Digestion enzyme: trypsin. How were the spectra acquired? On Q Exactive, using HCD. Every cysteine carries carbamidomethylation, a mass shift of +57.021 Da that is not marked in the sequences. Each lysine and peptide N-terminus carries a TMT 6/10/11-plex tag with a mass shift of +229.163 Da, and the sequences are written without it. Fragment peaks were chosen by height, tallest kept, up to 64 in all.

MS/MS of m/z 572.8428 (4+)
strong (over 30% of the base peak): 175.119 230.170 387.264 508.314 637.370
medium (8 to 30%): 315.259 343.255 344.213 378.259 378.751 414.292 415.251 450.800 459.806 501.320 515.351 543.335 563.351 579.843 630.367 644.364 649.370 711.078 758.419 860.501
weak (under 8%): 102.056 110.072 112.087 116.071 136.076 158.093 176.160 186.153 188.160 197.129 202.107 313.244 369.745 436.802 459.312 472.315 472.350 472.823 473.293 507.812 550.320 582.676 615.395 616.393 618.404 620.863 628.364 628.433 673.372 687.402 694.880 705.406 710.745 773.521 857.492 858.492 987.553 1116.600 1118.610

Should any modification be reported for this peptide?
No reportable modification.

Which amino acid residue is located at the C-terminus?
R (arginine).

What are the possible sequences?
IAEKDEEIEQLKR (99%)

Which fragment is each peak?
175.119 y1, 773.521 y4, 387.264 y4++, 637.370 y8++, 694.880 y9++, 582.676 y10+++, 649.370 y12+++, 343.255 b1, 414.292 b2, 543.335 b3, 450.800 b4++, 508.314 b5++, 758.419 b9++, 158.093 y1-NH3, 515.351 y2-NH3, 628.433 y3-NH3, 378.751 y4-NH3++, 628.364 y8-H2O++, 315.259 a1, 473.293 internal KD, 673.372 internal AEKD, 102.056 immonium E, 112.087 immonium R-NH3, 230.170 tag ion

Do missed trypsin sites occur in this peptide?
2: after K4 and K12.

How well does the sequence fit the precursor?
theoretical_mz=572.8412; error=+2.8 ppm.

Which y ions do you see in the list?
y1, y4, y8, y9, y10 and y12.